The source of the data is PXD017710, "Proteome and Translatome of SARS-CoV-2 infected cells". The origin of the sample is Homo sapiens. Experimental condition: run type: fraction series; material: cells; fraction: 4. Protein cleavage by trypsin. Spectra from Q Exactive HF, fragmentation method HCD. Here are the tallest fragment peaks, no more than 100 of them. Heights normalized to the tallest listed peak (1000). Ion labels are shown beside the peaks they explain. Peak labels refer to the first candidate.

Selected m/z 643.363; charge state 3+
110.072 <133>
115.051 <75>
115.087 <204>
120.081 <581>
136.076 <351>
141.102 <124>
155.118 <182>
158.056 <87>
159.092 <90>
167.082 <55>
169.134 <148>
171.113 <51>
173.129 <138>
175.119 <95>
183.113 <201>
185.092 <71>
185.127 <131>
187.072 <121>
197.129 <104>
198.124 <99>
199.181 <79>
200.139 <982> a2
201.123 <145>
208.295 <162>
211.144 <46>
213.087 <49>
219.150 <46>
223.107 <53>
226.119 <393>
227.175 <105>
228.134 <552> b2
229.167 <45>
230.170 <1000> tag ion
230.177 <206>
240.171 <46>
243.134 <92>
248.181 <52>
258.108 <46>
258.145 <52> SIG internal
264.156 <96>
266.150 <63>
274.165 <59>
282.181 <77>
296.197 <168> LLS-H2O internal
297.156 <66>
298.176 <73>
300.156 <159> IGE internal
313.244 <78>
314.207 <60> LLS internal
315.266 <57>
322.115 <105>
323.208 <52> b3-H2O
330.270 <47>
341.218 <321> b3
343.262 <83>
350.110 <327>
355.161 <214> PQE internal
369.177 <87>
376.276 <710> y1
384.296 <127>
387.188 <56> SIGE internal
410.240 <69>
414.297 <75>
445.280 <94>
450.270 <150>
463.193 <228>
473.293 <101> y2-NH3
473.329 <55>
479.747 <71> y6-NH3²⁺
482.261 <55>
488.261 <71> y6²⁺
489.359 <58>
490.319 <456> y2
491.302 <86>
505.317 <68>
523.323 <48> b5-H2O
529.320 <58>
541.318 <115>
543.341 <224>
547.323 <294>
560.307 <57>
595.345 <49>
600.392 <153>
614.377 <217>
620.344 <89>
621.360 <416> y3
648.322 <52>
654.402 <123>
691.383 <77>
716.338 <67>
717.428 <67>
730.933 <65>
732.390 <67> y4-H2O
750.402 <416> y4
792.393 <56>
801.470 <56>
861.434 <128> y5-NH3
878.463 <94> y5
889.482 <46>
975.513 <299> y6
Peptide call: NILLSIGELPQEMNK[+229.1629] (confidence 99%)
Chemical formula: C82[13C]4H147N20[15N]O26S
Calculated monoisotopic mass: 1927.0651 Da
Intensity explained: 43%
Source protein: Microsomal triglyceride transfer protein large subunit (MTTP, P55157)
Taxon: Homo sapiens
Order taken from the database: N1-I2, L4-L9